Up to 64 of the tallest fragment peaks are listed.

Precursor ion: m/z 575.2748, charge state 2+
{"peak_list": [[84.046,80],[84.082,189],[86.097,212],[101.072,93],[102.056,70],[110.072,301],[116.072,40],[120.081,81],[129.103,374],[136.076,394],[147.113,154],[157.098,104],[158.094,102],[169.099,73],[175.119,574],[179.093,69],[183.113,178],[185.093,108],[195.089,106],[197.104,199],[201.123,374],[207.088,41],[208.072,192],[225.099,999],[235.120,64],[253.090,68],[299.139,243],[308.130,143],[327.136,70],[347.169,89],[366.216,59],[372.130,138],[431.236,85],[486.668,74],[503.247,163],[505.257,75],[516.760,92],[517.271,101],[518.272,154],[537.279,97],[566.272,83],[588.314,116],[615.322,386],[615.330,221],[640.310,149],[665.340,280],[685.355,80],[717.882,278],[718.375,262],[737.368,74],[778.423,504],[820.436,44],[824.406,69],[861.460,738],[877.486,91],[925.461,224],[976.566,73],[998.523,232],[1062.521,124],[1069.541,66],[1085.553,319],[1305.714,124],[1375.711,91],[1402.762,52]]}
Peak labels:
  84.046 Q-NH3 immonium
  86.097 L/I immonium
  101.072 Q immonium
  110.072 H immonium
  136.076 Y immonium
  158.094 y1-NH3
  175.119 y1
  197.104 a2
  207.088 b2-H2O
  225.099 b2
  372.130 b3
  537.279 y4
  566.272 precursor-H2O^2
  665.340 y5
  778.423 y6
  861.460 y7-CH4SO
  925.461 y7
  998.523 y8-CH4SO
  1062.521 y8
Top candidate: SHM[Oxidation]IQAQYR [very strong]
PTMs: oxidation on M3; Elemental formula: C48H76N16O15S; Precursor error: -4.0 ppm; Share of listed intensity explained: 47%; Protein's organism: Sordaria macrospora; Order not fixed by the main ion series: A6-Y8

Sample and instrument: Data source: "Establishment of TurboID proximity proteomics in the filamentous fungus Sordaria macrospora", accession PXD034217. Taxon: Sordaria macrospora. Conditions of this sample: material: mycelium; medium: Sordaria Westergaard's medium with 50 nM biotin and 40 mg/L arginine; time: 4 days growth; treatment: biotin boost 10 µM, 30 min; extract: biotin affinity purification (Strep-Tactin). Digestion was done with trypsin. Which instrument? Q Exactive HF. Processing: isotope clusters collapsed and converted to charge 1; other peaks left as measured.